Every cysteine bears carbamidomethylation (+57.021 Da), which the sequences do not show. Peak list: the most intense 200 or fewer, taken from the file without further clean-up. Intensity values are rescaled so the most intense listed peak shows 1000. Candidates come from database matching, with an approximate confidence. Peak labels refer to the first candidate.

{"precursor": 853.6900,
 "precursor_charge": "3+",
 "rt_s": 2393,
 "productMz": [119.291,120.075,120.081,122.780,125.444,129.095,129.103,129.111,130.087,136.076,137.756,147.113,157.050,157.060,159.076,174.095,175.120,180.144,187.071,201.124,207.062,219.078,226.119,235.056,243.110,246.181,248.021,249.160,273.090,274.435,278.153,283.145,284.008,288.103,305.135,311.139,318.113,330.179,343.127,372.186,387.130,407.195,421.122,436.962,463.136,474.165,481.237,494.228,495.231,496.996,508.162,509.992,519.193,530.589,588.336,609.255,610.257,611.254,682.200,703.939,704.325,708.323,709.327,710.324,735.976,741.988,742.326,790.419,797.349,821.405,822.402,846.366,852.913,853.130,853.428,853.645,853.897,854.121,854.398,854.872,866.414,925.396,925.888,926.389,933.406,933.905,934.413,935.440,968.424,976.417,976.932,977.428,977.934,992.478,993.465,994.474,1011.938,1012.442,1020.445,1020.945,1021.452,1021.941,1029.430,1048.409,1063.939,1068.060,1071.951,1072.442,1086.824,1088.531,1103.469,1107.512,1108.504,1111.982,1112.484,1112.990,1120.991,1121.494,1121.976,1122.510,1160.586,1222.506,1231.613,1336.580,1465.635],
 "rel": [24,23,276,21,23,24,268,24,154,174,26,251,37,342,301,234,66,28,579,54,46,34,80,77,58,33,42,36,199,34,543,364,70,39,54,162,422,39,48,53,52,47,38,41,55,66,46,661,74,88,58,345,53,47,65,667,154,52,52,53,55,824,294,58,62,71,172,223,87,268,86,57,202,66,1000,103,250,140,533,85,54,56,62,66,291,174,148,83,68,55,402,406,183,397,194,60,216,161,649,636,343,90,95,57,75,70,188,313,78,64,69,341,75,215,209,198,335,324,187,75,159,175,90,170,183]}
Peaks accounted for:
129.10	y1-H2O
130.09	y1-NH3
147.11	y1
159.08	a2
187.07	b2
278.15	y2
305.14	y5^2+
318.11	b3
407.20	y3
494.23	y4
495.23	y4 isotope
609.26	y5
610.26	y5 isotope
708.32	y6
709.33	y6 isotope
821.41	y7
822.40	y7 isotope
935.44	y8
992.48	y9
1222.51	y22^2+
Rank 1: DAMCSSSANK(carb)ENDNGNLVDSEMK
How sure: likely
Lower-ranked matches: (carb)-DAMCSSSANKENDNGNLVDSEMK (unlikely)
From protein: M-phase inducer phosphatase 3 (CDC25C, P30307); Residues: 142-164

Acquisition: The sample was taken from Homo sapiens. Digestion protease: trypsin. Tandem mass spectra were obtained by HCD.